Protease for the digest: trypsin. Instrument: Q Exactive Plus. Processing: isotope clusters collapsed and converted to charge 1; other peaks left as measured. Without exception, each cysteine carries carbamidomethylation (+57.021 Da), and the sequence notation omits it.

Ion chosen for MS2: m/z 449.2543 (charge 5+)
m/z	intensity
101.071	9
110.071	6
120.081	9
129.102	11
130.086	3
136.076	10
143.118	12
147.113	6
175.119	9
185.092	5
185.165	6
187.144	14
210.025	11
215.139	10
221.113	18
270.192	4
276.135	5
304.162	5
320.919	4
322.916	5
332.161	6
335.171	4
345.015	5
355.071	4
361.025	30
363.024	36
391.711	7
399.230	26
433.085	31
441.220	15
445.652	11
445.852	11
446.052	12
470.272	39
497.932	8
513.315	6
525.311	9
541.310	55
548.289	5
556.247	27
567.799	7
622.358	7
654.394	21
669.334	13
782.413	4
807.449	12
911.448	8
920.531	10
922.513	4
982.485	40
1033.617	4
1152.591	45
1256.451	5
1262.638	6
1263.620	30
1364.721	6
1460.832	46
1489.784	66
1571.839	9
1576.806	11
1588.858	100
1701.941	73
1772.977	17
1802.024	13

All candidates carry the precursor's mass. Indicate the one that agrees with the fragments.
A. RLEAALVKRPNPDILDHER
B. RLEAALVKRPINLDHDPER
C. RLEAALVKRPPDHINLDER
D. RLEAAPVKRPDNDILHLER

The peptide is RLEAALVKRPNPDILDHER (A).

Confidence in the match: 99%
Fragment matches:
ion	m/z
y1	175.119
y2	304.162
y3	441.220
y3++	221.113
y4	556.247
y5	669.334
y5++	335.171
y6	782.413
y6++	391.711
y12	1489.784
y13	1588.858
y14	1701.941
y15	1772.977
y16++	922.513
b2	270.192
b4	470.272
b5	541.310
b6	654.394
b13	1460.832
b14+++	525.311
b16	1802.024
y13-NH3	1571.839
a5	513.315
parent-H2O^5	445.652
parent-NH3^5	445.852
immonium H	110.071
parent-NH3^5 M+1	446.052